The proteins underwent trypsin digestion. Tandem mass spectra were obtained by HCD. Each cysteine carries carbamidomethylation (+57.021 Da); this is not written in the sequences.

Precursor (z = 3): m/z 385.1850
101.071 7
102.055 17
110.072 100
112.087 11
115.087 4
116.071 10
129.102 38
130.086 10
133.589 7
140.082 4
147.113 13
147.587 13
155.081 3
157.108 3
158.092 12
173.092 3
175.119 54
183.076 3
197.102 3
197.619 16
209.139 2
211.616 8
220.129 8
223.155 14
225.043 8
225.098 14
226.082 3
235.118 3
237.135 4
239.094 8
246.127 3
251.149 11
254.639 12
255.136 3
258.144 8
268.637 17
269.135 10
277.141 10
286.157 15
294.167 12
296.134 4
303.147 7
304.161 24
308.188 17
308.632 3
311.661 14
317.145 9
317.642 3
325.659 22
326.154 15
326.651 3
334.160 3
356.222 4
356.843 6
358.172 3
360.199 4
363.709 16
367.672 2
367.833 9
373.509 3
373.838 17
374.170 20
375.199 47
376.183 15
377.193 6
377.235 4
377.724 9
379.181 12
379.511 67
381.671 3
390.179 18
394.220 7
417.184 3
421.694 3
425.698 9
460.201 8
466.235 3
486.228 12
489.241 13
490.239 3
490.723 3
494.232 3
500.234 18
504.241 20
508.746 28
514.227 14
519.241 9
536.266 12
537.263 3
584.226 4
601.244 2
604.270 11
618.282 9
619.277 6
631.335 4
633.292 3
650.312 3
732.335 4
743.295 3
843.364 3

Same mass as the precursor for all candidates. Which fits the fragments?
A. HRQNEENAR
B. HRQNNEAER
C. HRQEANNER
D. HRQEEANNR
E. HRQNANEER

Best fit: B

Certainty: 90%
Explained peaks:
175.119	y1
304.161	y2
375.199	y3
504.241	y4
618.282	y5
508.746	y8^2+
294.167	b2
147.587	b2^2+
211.616	b3^2+
536.266	b4
268.637	b4^2+
650.312	b5
325.659	b5^2+
390.179	b6^2+
425.698	b7^2+
157.108	y1-18
158.092	y1-17
358.172	y3-17
486.228	y4-18
843.364	y7-17
421.694	y7-18^2+
500.234	y8-17^2+
277.141	b2-17
519.241	b4-17
317.145	b5-17^2+
381.671	b6-17^2+
417.184	b7-17^2+
379.181	p-18^3+
379.511	p-17^3+
101.071	imm. Q
102.055	imm. E
110.072	imm. H
112.087	imm. R-17